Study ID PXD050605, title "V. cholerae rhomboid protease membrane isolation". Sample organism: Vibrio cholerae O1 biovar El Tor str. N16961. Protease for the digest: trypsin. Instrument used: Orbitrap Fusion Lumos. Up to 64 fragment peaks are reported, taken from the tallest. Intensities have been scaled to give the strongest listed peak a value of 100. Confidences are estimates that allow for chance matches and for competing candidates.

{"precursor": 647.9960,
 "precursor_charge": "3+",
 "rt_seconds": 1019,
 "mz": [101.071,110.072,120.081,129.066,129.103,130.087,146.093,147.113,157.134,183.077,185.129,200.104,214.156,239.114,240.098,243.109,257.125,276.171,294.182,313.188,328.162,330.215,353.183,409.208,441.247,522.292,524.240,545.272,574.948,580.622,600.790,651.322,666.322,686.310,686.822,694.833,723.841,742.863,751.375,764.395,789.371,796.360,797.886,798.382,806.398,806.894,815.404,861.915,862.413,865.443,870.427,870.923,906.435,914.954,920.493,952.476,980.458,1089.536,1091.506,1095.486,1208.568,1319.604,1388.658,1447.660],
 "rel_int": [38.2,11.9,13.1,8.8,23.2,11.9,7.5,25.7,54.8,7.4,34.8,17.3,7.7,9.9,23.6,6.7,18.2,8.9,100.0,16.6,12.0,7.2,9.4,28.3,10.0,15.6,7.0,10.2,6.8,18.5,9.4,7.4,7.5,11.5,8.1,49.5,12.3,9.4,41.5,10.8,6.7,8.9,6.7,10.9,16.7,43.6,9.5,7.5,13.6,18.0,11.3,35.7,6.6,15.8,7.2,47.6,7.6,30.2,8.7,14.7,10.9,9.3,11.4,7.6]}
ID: LAQQLGNQHSTNQLDFK, very strong, 99%
Formula: C83H132N26O28
Monoisotopic mass: 1940.9704 Da
Mass error: -2.2 ppm
Cleavages seen: 14 of 16
From protein: Cyclic nucleotide-binding domain-containing protein (VC_0300, Q9KV57)
Residues: 559-575
Measured neutral mass: 1940.966 Da
Residues whose order the peaks leave open: N7-Q8, N12-Q13
Fragment annotation:
* 101.071 = Imm-Q
* 110.072 = Imm-H
* 120.081 = Imm-F
* 129.103 = y1-H2O+
* 130.087 = y1-NH3+
* 147.113 = y1+
* 157.134 = a2+
* 185.129 = b2+
* 200.104 = AQ internal
* 243.109 = NQ internal
* 257.125 = QQ internal
* 276.171 = y2-H2O+
* 294.182 = y2+
* 313.188 = b3+
* 328.162 = AQQ internal
* 409.208 = y3+
* 441.247 = b4+
* 522.292 = y4+
* 545.272 = y9++
* 600.790 = y10-NH3++
* 666.322 = y11++
* 694.833 = y12++
* 742.863 = y13-NH3++
* 751.375 = y13++
* 764.395 = y6+
* 806.398 = y14-H2O++
* 806.894 = y14-NH3++
* 815.404 = y14++
* 865.443 = y7+
* 870.427 = y15-H2O++
* 870.923 = y15-NH3++
* 906.435 = y16-NH3++
* 914.954 = y16++
* 952.476 = y8+
* 1089.536 = y9+
* 1388.658 = y12+